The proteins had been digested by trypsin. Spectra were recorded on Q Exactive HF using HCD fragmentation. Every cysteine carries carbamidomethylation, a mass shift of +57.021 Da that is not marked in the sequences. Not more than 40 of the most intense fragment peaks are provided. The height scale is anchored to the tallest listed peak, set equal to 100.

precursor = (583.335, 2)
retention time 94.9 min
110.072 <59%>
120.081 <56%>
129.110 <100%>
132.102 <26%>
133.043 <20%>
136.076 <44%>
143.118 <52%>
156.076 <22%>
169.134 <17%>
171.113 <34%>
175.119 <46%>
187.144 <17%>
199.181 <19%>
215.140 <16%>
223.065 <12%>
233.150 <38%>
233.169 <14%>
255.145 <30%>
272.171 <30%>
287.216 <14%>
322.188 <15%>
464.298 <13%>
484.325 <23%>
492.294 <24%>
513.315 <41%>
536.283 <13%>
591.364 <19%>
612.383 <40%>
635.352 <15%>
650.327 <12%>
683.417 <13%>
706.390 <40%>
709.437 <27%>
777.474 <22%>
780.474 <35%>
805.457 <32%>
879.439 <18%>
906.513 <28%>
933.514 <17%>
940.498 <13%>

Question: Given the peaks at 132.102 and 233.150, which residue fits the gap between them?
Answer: Between the peaks lies a gap of 101.048, matching threonine (T), for which the residue mass is 101.048.

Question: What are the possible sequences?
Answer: AVLAHVDVQTL [secure, 99%]

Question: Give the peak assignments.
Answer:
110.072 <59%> Imm-H
120.081 <56%> n/a
129.110 <100%> n/a
132.102 <26%> y1+
133.043 <20%> n/a
136.076 <44%> n/a
143.118 <52%> a2+
156.076 <22%> n/a
169.134 <17%> n/a
171.113 <34%> b2+
175.119 <46%> n/a
187.144 <17%> n/a
199.181 <19%> n/a
215.140 <16%> y2-H2O+
223.065 <12%> n/a
233.150 <38%> y2+
233.169 <14%> n/a
255.145 <30%> n/a
272.171 <30%> n/a
287.216 <14%> n/a
322.188 <15%> int(LAH)
464.298 <13%> a5+
484.325 <23%> n/a
492.294 <24%> b5+
513.315 <41%> n/a
536.283 <13%> n/a
591.364 <19%> b6+
612.383 <40%> n/a
635.352 <15%> n/a
650.327 <12%> n/a
683.417 <13%> n/a
706.390 <40%> b7+
709.437 <27%> n/a
777.474 <22%> n/a
780.474 <35%> n/a
805.457 <32%> b8+
879.439 <18%> n/a
906.513 <28%> n/a
933.514 <17%> b9+
940.498 <13%> n/a

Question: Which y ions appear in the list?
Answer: y1 and y2.